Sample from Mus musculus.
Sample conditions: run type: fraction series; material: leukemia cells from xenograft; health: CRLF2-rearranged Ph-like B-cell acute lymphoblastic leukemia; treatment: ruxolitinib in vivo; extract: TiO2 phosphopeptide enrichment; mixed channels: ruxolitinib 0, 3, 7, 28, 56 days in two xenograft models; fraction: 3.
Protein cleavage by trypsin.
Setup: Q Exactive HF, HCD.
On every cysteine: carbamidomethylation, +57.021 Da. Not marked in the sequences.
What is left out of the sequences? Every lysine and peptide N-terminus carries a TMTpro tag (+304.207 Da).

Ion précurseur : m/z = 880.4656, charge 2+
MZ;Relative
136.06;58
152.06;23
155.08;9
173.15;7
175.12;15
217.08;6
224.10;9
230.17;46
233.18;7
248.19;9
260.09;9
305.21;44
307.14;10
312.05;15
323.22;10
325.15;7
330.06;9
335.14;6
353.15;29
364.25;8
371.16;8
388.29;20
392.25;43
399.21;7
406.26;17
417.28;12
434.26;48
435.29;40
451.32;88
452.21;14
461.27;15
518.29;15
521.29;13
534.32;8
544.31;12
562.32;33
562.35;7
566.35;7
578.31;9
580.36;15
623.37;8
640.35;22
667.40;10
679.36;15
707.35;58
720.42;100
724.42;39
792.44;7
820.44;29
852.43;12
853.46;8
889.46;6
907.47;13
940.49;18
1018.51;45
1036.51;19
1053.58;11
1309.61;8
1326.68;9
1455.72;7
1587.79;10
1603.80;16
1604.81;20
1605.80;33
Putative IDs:
- ESGELSEGSEK	0.99
Mods: only the fixed ones | Backbone bonds with an ion: 10 of 10 | Protein's organism: Mus musculus | Precursor neutral mass: 1758.917 Da | Order not shown by the fragments: none
Fragment matches:
y1: 451.32
y2: 580.36
y3: 667.40
y4: 724.42
y5: 853.46
y6: 940.49
y7: 1053.58
y10: 1326.68
b1: 434.26
b2: 521.29
b3: 578.31
b4: 707.35
b5: 820.44
b6: 907.47
b7: 1036.51
b10: 1309.61
y2-H2O: 562.35
y7-H2O^2+: 518.29
b6-H2O: 889.46
b7-H2O: 1018.51
a1: 406.26
a4: 679.36
a5: 792.44
cleaved tag: 305.21